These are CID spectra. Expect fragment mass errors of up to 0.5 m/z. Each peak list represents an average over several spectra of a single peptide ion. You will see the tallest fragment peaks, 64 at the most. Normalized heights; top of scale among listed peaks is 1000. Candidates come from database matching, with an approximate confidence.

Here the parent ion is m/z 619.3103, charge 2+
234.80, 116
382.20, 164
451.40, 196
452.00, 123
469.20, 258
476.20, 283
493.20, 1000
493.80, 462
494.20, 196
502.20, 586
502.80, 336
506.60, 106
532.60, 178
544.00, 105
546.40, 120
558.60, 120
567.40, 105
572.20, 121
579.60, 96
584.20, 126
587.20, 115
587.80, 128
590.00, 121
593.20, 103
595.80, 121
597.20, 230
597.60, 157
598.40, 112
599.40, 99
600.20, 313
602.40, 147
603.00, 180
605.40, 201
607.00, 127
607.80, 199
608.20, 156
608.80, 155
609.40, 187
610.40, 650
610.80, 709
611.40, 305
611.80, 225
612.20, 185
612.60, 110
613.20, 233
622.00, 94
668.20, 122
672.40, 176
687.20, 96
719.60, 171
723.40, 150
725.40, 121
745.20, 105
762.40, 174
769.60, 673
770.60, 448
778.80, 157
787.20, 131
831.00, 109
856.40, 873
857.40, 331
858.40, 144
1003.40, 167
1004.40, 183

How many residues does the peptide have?
It contains 11 residues.

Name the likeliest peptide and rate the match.
* SFM(+15.99)SPPVTDIK (0.99)

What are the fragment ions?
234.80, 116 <unknown>
382.20, 164 <b3>
451.40, 196 <unknown>
452.00, 123 <unknown>
469.20, 258 <b4>
476.20, 283 <y4>
493.20, 1000 <unknown>
493.80, 462 <unknown>
494.20, 196 <unknown>
502.20, 586 <y9++>
502.80, 336 <unknown>
506.60, 106 <unknown>
532.60, 178 <unknown>
544.00, 105 <unknown>
546.40, 120 <unknown>
558.60, 120 <unknown>
567.40, 105 <unknown>
572.20, 121 <unknown>
579.60, 96 <unknown>
584.20, 126 <unknown>
587.20, 115 <unknown>
587.80, 128 <unknown>
590.00, 121 <unknown>
593.20, 103 <unknown>
595.80, 121 <unknown>
597.20, 230 <unknown>
597.60, 157 <unknown>
598.40, 112 <unknown>
599.40, 99 <unknown>
600.20, 313 <unknown>
602.40, 147 <unknown>
603.00, 180 <unknown>
605.40, 201 <unknown>
607.00, 127 <unknown>
607.80, 199 <unknown>
608.20, 156 <unknown>
608.80, 155 <unknown>
609.40, 187 <unknown>
610.40, 650 <parent-H2O++>
610.80, 709 <unknown>
611.40, 305 <unknown>
611.80, 225 <unknown>
612.20, 185 <unknown>
612.60, 110 <unknown>
613.20, 233 <unknown>
622.00, 94 <unknown>
668.20, 122 <unknown>
672.40, 176 <y6>
687.20, 96 <unknown>
719.60, 171 <unknown>
723.40, 150 <unknown>
725.40, 121 <unknown>
745.20, 105 <unknown>
762.40, 174 <b7>
769.60, 673 <y7>
770.60, 448 <unknown>
778.80, 157 <unknown>
787.20, 131 <unknown>
831.00, 109 <unknown>
856.40, 873 <y8>
857.40, 331 <y8 isotope>
858.40, 144 <unknown>
1003.40, 167 <y9>
1004.40, 183 <unknown>

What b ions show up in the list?
b3, b4 and b7.

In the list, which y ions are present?
y4, y6, y7, y8 and y9.

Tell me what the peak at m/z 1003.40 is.
The annotation at m/z 1003.40 is y9, which stands for the last 9 residues (MSPPVTDIK), charge 1+.